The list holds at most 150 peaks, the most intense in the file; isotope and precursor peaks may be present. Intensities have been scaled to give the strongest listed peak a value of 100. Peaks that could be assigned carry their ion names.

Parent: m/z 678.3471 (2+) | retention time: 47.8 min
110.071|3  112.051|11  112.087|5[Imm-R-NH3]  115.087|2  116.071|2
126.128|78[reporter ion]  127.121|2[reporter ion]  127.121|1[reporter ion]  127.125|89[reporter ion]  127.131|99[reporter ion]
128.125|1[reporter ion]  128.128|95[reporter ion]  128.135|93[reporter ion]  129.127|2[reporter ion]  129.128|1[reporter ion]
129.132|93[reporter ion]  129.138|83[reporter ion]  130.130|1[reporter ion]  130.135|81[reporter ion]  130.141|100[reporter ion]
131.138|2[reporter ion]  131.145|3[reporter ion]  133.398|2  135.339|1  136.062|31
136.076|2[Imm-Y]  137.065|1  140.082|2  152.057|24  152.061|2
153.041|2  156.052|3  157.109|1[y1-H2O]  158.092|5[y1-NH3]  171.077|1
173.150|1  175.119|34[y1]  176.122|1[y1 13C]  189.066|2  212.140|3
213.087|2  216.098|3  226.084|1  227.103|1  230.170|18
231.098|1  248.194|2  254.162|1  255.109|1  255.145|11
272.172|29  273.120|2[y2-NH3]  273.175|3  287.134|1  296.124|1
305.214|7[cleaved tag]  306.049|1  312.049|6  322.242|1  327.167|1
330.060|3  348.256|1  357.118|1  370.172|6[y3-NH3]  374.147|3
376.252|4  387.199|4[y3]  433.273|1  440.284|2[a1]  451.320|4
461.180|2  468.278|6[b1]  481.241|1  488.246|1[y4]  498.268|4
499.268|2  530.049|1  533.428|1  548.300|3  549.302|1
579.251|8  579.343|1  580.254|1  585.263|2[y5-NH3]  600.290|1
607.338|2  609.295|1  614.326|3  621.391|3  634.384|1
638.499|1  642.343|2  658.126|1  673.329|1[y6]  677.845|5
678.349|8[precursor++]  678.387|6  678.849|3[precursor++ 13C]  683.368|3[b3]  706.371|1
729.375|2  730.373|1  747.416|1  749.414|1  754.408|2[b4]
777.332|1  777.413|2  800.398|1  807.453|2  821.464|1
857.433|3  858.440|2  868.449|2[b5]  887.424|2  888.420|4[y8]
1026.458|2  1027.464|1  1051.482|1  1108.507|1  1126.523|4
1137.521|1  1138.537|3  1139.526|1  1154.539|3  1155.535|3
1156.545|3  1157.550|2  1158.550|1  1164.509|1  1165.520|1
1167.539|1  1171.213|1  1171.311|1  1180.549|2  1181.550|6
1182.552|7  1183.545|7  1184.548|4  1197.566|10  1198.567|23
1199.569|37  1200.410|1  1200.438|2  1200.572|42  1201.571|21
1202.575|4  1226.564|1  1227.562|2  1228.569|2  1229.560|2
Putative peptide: (+304.21)-YTNANTPDR [secure, 98%]
Chemical formula: C51[13C]7H91N15[15N]2O20 | Precursor error: -0.4 ppm | Share of listed intensity explained: 66% | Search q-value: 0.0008 | Taxon: Bos taurus

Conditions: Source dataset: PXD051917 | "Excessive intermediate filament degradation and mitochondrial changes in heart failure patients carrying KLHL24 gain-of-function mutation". organism=Homo sapiens. Proteins were cut into peptides with trypsin. MS2 spectra: HCD, acquired on Orbitrap Exploris 480.